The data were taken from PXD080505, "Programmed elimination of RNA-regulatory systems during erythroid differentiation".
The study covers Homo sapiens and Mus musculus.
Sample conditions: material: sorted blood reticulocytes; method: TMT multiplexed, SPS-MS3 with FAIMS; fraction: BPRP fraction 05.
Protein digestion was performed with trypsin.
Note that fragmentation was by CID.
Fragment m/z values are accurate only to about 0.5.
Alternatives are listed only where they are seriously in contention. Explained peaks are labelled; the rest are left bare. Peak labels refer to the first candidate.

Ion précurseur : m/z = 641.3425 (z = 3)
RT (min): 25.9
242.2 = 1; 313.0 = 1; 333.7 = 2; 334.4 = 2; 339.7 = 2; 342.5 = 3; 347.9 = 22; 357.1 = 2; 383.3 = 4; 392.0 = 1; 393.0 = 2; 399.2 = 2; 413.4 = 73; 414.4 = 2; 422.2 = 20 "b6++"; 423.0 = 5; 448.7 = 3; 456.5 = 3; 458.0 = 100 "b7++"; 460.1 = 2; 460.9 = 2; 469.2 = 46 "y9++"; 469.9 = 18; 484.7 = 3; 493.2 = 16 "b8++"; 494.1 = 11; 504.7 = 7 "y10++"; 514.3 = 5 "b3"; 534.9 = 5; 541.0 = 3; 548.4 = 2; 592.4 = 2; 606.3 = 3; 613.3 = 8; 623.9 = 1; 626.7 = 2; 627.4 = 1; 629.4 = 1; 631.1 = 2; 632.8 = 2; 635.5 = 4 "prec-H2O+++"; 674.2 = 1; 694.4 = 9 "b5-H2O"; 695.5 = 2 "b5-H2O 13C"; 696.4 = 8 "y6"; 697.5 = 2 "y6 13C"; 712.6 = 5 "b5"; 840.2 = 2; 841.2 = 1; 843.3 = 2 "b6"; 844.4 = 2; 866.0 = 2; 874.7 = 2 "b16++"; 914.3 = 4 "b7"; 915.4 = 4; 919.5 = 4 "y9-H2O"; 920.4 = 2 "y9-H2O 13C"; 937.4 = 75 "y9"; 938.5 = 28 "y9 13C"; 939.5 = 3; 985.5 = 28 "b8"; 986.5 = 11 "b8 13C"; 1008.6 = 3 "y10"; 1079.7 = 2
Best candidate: [TMT6plex]-AVNPTMAAPGSPSLSHR - near certain
Mass error: +0.7 ppm
Explained intensity: 64%
Bonds covered: 7 of 16
Protein match: Tensin-1 (Tns1, E9Q0S6)
Location: 1353-1369
Taxon: Mus musculus